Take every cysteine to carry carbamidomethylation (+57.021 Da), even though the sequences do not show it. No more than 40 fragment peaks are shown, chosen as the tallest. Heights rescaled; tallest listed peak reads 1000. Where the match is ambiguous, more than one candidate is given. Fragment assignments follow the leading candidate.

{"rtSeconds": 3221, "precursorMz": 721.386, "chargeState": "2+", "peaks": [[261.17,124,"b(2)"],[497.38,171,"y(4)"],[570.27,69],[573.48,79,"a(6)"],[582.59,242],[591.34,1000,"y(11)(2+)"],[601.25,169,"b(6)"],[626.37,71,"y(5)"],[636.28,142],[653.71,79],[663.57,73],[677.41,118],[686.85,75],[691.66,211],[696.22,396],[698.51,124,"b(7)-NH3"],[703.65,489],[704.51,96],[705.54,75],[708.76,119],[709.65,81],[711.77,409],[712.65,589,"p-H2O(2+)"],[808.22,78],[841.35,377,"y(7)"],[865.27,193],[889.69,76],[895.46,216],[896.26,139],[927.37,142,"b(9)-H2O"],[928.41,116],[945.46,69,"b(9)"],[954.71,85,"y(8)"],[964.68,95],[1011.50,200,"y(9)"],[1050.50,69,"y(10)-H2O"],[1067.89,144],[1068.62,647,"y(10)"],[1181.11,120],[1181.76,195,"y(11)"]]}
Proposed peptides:
1. LFIGGLNTETNEK(+6.02) [firm]
Mods: a heavy SILAC label on K13 | Calculated mass: 1440.7556 Da | Intensity explained: 52% | Bonds covered: 7 of 12 | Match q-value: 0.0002 | Residues the ladder does not order: L1-F2, N7-T8, T10-K13

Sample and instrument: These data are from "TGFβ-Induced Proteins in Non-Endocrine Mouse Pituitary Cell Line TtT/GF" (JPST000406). The sample under study is from Mus musculus. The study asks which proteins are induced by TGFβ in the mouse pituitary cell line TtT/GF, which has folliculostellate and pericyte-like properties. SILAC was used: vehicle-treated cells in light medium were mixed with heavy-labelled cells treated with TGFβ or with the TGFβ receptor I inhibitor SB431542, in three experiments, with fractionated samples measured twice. Sample conditions: strain: TtT/GF; material: cultured cells; silac mix: vehicle (light) and TGFβ (heavy); fraction: fraction 5. Cleavage enzyme: trypsin. What were the spectra measured on? LTQ Orbitrap. Fragment tolerance: 0.5 m/z.